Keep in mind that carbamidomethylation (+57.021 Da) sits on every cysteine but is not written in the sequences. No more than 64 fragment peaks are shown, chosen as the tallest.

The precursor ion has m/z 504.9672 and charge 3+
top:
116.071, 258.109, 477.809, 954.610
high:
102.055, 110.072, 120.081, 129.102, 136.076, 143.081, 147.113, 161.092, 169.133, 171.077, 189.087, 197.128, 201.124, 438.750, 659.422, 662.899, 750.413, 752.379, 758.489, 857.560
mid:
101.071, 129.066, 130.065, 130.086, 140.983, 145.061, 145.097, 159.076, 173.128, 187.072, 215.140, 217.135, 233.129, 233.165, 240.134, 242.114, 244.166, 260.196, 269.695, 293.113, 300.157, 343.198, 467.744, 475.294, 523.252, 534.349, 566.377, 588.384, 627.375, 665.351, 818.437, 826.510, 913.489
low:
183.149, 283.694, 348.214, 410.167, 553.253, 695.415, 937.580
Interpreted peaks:
y_1	147.113
y_4	475.294
y_5	588.384
y_6	659.422
y_7	758.489
y_8	857.560
y_9	954.610
y_9++	477.809
y_10++	534.349
y_12++	627.375
y_13++	662.899
b_2	189.087
y_1-H2O	129.102
y_1-NH3	130.086
y_2-NH3	201.124
y_9-NH3	937.580
b_2-H2O	171.077
b_3-H2O	242.114
a_2	161.092
int(AG-CO)	101.071
int(AG)	129.066
int(GE-CO)	159.076
int(PV-CO)	169.133
int(GE)	187.072
int(PV)	197.128
int(AGE)	258.109
int(GEI)	300.157
imm E	102.055
Candidate sequences:
* STAGEIPVVAIRTAK (confidence 90%)
Modifications: none
Intensity explained: 62%
Measured neutral mass: 1511.880 Da
Residues whose order the peaks leave open: S1-T2, G4-E5, R12-A14

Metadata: Organism(s): Homo sapiens. Experimental condition: method: Q Exactive, LC-MS/MS. Ion dissociation was performed by HCD.